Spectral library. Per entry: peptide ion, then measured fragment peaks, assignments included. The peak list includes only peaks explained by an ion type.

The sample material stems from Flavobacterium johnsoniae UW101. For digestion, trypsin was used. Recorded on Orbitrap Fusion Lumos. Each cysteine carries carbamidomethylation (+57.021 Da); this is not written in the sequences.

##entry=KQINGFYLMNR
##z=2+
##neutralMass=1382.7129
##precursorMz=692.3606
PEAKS
239.150, 29 "b2-H2O"
240.134, 29 "b2-NH3"
420.203, 29 "y3"
900.434, 26 "y7"
1014.482, 95 "y8"
1127.562, 100 "y9"
1255.620, 63 "y10"
Match confidence: 0.99

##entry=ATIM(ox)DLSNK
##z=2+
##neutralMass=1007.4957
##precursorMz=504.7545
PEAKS
129.102, 52 "y1-H2O"
130.086, 17 "y1-NH3"
145.097, 48 "a2"
147.112, 23 "y1"
155.081, 11 "b2-H2O"
173.092, 30 "b2"
187.144, 36 "internal TI-CO"
197.128, 28 "internal TI-H2O"
215.139, 18 "internal TI"
244.128, 10 "y2-NH3"
261.124, 11 "internal IM(ox)"
261.155, 22 "y2"
268.165, 26 "b3-H2O"
348.187, 36 "y3"
376.153, 15 "internal IM(ox)D"
418.711, 22 "y7^2"
461.271, 30 "y4"
576.298, 69 "y5"
659.334, 49 "y6-CH4SO"
723.333, 100 "y6"
772.419, 31 "y7-CH4SO"
836.415, 45 "y7"
Match confidence: 0.99

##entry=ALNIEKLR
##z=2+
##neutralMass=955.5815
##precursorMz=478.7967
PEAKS
157.133, 69 "a2"
175.118, 13 "y1"
185.128, 25 "b2"
200.139, 14 "internal LN-CO"
228.134, 11 "internal LN"
271.176, 1 "a3"
288.202, 8 "y2"
299.171, 20 "b3"
329.715, 4 "y5^2"
357.177, 2 "internal NIE"
378.223, 5 "y6-NH3^2"
384.259, 2 "a4"
386.737, 22 "y6^2"
399.269, 1 "y3-NH3"
412.253, 1 "b4"
416.297, 15 "y3"
434.765, 2 "y7-NH3^2"
443.278, 10 "y7^2"
469.791, 1 "prec-H2O^2"
470.285, 2 "prec-NH3^2"
527.328, 3 "y4-H2O"
528.313, 2 "y4-NH3"
545.339, 53 "y4"
641.398, 1 "y5-NH3"
658.422, 38 "y5"
754.450, 1 "y6-H2O"
755.438, 24 "y6-NH3"
772.464, 100 "y6"
868.521, 2 "y7-NH3"
885.547, 3 "y7"
Match confidence: 0.99

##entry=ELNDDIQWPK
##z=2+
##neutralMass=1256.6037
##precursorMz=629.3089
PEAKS
129.102, 9 "y1-H2O"
130.086, 4 "y1-NH3"
147.113, 16 "y1"
159.092, 3 "Imm-W"
202.082, 3 "internal ND-CO"
215.139, 97 "a2"
225.123, 20 "b2-H2O"
226.155, 16 "y2-H2O"
228.135, 3 "internal LN"
229.118, 5 "internal DI"
230.077, 15 "internal ND"
242.150, 8 "internal IQ"
243.134, 13 "b2"
244.165, 100 "y2"
287.151, 4 "internal QW-CO"
315.145, 5 "internal QW"
339.166, 22 "b3-H2O"
344.145, 5 "internal DDI"
345.104, 18 "internal NDD"
357.177, 10 "b3"
413.218, 5 "y3-NH3"
430.245, 47 "y3"
454.194, 11 "b4-H2O"
458.188, 12 "internal LNDD"
472.204, 8 "b4"
540.293, 10 "y4-H2O"
541.278, 17 "y4-NH3"
558.303, 23 "y4"
569.220, 27 "b5-H2O"
671.388, 27 "y5"
682.304, 3 "b6-H2O"
786.414, 32 "y6"
901.440, 35 "y7"
996.437, 3 "b8-H2O"
998.456, 11 "y8-NH3"
1015.482, 58 "y8"
Match confidence: 0.99

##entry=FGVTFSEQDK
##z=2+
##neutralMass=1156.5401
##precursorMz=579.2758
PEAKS
120.080, 65 "Imm-F"
129.102, 9 "y1-H2O"
130.086, 2 "y1-NH3"
147.112, 5 "y1"
157.097, 2 "internal GV"
173.128, 4 "internal VT-CO"
177.102, 11 "a2"
201.123, 10 "internal VT"
205.097, 52 "b2"
217.081, 2 "internal SE"
221.128, 8 "internal TF-CO"
235.107, 3 "internal FS"
240.133, 5 "internal GVT-H2O"
244.093, 3 "internal QD"
244.128, 2 "y2-H2O"
249.123, 4 "internal TF"
258.108, 2 "internal EQ"
258.145, 7 "internal GVT"
262.139, 8 "y2"
304.165, 10 "b3"
318.145, 2 "internal TFS-H2O"
336.154, 2 "internal TFS"
345.141, 2 "internal SEQ"
372.187, 7 "y3-H2O"
373.172, 9 "y3-NH3"
387.202, 8 "b4-H2O"
390.198, 11 "y3"
405.212, 5 "b4"
460.168, 4 "internal SEQD"
496.739, 2 "y9-H2O^2"
501.228, 2 "y4-H2O"
519.240, 9 "y4"
606.272, 46 "y5"
735.335, 2 "y6-H2O"
753.339, 50 "y6"
836.379, 6 "y7-H2O"
854.386, 100 "y7"
953.453, 12 "y8"
992.468, 3 "y9-H2O"
993.457, 2 "y9-NH3"
1010.476, 39 "y9"
Match confidence: 0.99

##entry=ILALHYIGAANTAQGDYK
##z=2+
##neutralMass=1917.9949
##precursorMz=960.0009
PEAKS
199.180, 19 "a2"
227.175, 65 "b2"
251.149, 26 "internal LH"
273.134, 27 "internal HY-CO"
298.211, 82 "b3"
301.113, 13 "internal QGD"
301.129, 33 "internal HY"
310.176, 84 "y2"
322.187, 27 "internal ALH"
414.214, 25 "internal LHY"
435.271, 24 "internal LALH"
482.222, 25 "y4"
485.250, 26 "internal ALHY"
520.361, 40 "a5"
548.354, 68 "b5"
593.255, 28 "y5-NH3"
610.283, 18 "y5"
681.319, 31 "y6"
683.422, 27 "a6"
711.418, 76 "b6"
782.366, 17 "y7"
824.502, 31 "b7"
894.941, 12 "y17-NH3^2"
967.446, 18 "y9"
1038.478, 15 "y10"
1095.505, 100 "y11"
1208.586, 97 "y12"
1371.648, 58 "y13"
1508.717, 18 "y14"
1509.719, 21 "y14+i"
Match confidence: 0.99